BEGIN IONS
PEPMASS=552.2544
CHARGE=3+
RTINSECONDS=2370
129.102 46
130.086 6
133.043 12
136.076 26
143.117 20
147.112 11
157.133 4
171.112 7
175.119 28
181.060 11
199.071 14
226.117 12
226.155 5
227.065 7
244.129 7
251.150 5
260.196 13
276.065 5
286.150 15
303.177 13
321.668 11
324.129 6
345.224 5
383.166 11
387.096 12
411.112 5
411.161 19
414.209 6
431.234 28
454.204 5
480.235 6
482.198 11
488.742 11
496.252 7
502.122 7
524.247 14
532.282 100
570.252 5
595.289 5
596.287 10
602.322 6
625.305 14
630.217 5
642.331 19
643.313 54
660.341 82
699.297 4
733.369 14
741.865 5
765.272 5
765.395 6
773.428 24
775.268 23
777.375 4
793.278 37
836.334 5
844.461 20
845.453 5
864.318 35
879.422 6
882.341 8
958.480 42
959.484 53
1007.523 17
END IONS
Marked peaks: y1 +R (175.119), y2 +Q (303.177), y3 +Q (431.234), y4 +T (532.282), y5 +Q (660.341), y6 +L (773.428), y7 +A (844.461), y8 +Y (1007.523), b7 (882.341), y2-NH3 (286.150), y3-NH3 (414.209), y5-H2O (642.331), y5-NH3 (643.313), y5-H2O++ (321.668), b2-H2O (227.065), b3-H2O (387.096), b4-H2O (502.122), b5-H2O (630.217), b6-H2O (793.278), b7-H2O (864.318), DK internal (244.129), DC[+57.0215] internal (276.065), immonium C(cam) (133.043), immonium Y (136.076)
Peptide call: EDC[+57.0215]DKYALQTQQR (confidence 99%)
Formula: C67H107N21O26S; Calculated mass: 1653.7417 Da; Precursor error: -0.2 ppm; Explained intensity: 55%; Cleavages seen: 8 of 12; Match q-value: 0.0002; Neutral mass: 1653.741 Da; Stretches of unproven order: E1-K5

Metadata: The sample analysed here came from Mytilus edulis. The sample: material: digestive gland mitochondria; extract: phosphoprotein enrichment; treatment: hypoxia-reoxygenation (10 min anoxia, 15 min reoxygenation). Proteolysis: trypsin. Mass spectrometer used: Q Exactive.